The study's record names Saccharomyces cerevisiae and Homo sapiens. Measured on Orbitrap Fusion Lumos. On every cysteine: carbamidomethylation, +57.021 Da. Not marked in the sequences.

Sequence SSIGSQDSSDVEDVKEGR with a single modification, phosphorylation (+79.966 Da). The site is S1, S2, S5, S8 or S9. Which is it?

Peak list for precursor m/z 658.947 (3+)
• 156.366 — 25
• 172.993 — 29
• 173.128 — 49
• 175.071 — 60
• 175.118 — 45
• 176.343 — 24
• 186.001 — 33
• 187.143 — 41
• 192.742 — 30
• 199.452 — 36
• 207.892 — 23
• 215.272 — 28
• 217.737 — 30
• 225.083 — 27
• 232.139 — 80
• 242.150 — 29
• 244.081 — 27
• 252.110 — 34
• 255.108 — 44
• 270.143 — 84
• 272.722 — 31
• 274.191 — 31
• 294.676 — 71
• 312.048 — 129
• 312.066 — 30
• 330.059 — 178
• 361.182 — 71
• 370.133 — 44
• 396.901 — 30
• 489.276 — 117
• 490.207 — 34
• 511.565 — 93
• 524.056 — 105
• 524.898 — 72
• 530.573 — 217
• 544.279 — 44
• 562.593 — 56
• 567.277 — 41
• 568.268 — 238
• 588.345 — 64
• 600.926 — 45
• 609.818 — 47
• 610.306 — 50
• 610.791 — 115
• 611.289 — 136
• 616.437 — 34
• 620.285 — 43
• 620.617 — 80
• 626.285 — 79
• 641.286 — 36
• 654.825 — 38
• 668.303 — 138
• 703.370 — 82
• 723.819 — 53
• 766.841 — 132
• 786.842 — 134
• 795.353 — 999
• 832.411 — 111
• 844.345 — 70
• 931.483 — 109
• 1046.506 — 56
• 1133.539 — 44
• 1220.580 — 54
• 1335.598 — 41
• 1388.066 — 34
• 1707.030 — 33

Modified at S5: SSIGS[Phospho]QDSSDVEDVKEGR. The site that agrees with b2 at 175.071 and y15++ at 844.345 is S5 and not S2. Placement on S5 fits y11++ at 610.791, y12++ at 668.303 and y11 at 1220.580; placement on S8 does not. b2 at 175.071 and y15++ at 844.345 will fit S5 but will not fit S1.

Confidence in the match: 99%
Fragment annotation: b2 = 175.071; y1 = 175.118; y2 = 232.139; b3-H2O = 270.143; y5++ = 294.676; y3 = 361.182; y4 = 489.276; y10++ = 567.277; y5 = 588.345; y16+++ = 600.926; y11++ = 610.791; y11++ M+1 = 611.289; precursor-H3PO4+++ = 626.285; y12++ = 668.303; y6 = 703.370; y13-NH3++ = 723.819; y14-H3PO4++ = 766.841; y15-H3PO4++ = 795.353; y7 = 832.411; y15++ = 844.345; y8 = 931.483; y9 = 1046.506; y10 = 1133.539; y11 = 1220.580; y12 = 1335.598